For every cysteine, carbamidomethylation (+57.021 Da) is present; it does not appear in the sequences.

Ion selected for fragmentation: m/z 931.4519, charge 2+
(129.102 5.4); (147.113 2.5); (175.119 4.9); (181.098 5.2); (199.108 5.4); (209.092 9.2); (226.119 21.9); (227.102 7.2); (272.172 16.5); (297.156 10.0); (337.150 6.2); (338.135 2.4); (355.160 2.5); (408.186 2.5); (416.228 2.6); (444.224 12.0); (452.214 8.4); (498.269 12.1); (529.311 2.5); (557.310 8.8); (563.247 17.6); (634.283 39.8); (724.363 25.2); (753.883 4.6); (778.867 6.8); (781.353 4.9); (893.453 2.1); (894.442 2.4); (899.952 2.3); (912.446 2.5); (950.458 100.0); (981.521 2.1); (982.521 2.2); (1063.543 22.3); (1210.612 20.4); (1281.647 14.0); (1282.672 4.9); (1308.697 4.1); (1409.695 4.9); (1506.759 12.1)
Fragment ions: y1 175.12; a2 199.11; b2-18 209.09; internal PQ 226.12; b2 227.10; y2 272.17; internal PQA 297.16; internal EPQ-18 337.15; b3-18 338.14; internal EPQ 355.16; internal PQAF 444.22; internal PEPQ 452.21; y4 498.27; internal PQAFI 557.31; b5-18 563.25; b6-18 634.28; y6 724.36; y13(2+) 753.88; b7-18 781.35; b8-18 894.44; b8 912.45; y8 950.46; y9 1063.54; y10 1210.61; y11 1281.65; y12 1409.70; y13 1506.76
First choice: EPEPQAFIPEPEPEPR
P(correct): 0.99
Other contenders: -
Mods: none | Formula: C84H124N20O28 | Theoretical neutral mass: 1860.8894 Da | Explained intensity: 90% | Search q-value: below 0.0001 | From protein: MJ0042 family finger-like domain protein (MXAN_5723, Q1D0G2) | Residues: 203-218 | Order not shown by the fragments: E1-P2, P9-E10, P11-E12, P13-E14

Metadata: The sample is from Myxococcus xanthus DK 1622. Digestion protease: trypsin. The instrument used was Q Exactive.